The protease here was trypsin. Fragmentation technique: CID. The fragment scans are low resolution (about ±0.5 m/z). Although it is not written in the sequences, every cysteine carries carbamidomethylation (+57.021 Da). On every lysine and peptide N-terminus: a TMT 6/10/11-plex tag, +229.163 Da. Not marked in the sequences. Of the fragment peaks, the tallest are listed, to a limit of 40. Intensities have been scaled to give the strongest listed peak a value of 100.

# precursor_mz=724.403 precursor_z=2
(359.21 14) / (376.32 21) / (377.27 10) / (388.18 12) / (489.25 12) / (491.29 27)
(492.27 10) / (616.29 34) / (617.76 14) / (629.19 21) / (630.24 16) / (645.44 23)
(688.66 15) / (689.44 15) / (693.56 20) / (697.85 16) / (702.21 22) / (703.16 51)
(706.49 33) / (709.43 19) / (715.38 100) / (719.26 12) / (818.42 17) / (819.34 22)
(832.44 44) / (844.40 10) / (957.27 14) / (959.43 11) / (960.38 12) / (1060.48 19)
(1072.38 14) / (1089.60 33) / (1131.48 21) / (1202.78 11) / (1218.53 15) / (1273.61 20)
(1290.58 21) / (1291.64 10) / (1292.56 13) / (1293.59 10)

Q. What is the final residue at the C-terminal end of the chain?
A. That is arginine (R).

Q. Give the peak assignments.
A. y3 +IAR 359.21, y5 +QE 616.29, y8 +TLE 959.43, y9 +T 1060.48, y10 +A 1131.48, b2 +SA 388.18, b3 +T 489.25, b6 +TLE 832.44, b7 +Q 960.38, b8 +E 1089.60, b10 +IA 1273.61, b8-NH3 1072.38, precursor-H2O++ 715.38

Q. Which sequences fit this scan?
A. SATTLEQEIAR
Posterior probability: 0.99